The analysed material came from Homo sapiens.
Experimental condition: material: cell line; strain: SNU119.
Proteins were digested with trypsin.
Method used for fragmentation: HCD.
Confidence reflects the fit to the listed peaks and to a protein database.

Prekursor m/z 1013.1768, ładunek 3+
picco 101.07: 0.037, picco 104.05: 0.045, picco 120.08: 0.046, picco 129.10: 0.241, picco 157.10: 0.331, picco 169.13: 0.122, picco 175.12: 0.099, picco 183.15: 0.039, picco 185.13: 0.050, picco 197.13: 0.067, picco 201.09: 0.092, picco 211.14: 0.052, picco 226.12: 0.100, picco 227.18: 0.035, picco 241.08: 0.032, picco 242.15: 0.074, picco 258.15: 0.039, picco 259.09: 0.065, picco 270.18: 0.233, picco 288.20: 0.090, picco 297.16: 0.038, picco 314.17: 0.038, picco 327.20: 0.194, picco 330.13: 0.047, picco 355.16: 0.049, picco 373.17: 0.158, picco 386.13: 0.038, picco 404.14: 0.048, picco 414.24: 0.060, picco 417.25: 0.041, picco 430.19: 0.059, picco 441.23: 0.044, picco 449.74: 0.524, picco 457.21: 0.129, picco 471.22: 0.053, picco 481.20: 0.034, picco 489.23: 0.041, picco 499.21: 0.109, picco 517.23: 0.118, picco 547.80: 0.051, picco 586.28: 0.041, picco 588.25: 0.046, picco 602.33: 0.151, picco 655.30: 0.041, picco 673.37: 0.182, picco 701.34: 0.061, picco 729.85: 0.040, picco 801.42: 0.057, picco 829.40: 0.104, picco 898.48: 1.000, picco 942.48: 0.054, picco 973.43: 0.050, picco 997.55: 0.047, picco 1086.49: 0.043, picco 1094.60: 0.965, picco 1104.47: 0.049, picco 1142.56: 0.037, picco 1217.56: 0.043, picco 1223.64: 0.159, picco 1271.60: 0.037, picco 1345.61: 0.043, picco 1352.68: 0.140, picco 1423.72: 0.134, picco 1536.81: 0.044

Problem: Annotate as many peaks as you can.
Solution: {"y(1)": 175.12, "y(2)": 288.20, "y(3)": 417.25, "y(5)": 602.33, "y(6)": 673.37, "y(7)": 801.42, "y(8)": 898.48, "y(8)^2+": 449.74, "y(9)": 997.55, "y(10)": 1094.60, "y(10)^2+": 547.80, "y(11)": 1223.64, "y(12)": 1352.68, "y(13)": 1423.72, "y(14)": 1536.81, "b(1)": 157.10, "b(2)": 270.18, "b(3)": 327.20, "b(4)": 414.24, "b(6)": 586.28, "y(8)-NH3^2+": 441.23, "b(7)-H2O": 655.30, "a(1)": 129.10, "internal-PV-CO": 169.13, "internal-PL-CO": 183.15, "internal-LA": 185.13, "internal-PV": 197.13, "internal-AE": 201.09, "internal-PL": 211.14, "internal-PQ": 226.12, "internal-EE-H2O": 241.08, "internal-LQ": 242.15, "internal-LGS": 258.15, "internal-EE": 259.09, "internal-PQA": 297.16, "internal-LAE": 314.17, "internal-AEE": 330.13, "internal-LGSD": 373.17, "internal-PLMD": 457.21, "internal-PLMDM": 588.25, "internal-PLMDML": 701.34, "imm. Q": 101.07, "imm. M": 104.05}

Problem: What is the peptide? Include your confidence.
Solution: (+43.01)-LLGSDGSPLMDMLQLAEEPVPQAGQELR [0.99]